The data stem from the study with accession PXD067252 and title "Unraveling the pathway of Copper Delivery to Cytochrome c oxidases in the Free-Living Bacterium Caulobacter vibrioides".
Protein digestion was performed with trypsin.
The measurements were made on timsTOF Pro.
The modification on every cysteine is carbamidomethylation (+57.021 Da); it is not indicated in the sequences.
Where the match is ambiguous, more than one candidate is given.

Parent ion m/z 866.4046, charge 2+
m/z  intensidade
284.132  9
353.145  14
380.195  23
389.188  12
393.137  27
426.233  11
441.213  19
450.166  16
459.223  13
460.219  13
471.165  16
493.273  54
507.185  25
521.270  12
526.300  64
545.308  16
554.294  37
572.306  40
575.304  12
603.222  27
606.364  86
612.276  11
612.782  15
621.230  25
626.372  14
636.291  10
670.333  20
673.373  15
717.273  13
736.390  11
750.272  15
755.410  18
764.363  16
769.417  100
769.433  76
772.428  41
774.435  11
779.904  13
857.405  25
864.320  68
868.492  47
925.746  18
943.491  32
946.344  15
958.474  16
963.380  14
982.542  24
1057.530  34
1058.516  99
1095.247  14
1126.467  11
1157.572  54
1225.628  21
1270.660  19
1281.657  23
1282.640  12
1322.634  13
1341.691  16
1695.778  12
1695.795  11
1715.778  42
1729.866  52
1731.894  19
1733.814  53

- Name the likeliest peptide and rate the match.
  LEHLLYVNENGGMGGE
Probability: 99%

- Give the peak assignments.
  m/z 380.195: b3
m/z 393.137: y4
m/z 450.166: y5
m/z 493.273: b4
m/z 507.185: y6
m/z 603.222: y7-H2O
m/z 606.364: b5
m/z 621.230: y7
m/z 670.333: b12²⁺
m/z 750.272: y8
m/z 764.363: b14²⁺
m/z 769.417: b6
m/z 857.405: prec-H2O²⁺
m/z 864.320: y9
m/z 868.492: b7
m/z 946.344: y10-NH3
m/z 963.380: y10
m/z 982.542: b8
m/z 1126.467: y11
m/z 1225.628: b10
m/z 1282.640: b11
m/z 1322.634: b12-NH3

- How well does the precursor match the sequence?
  +0.7 ppm, based on a calculated m/z of 866.4040.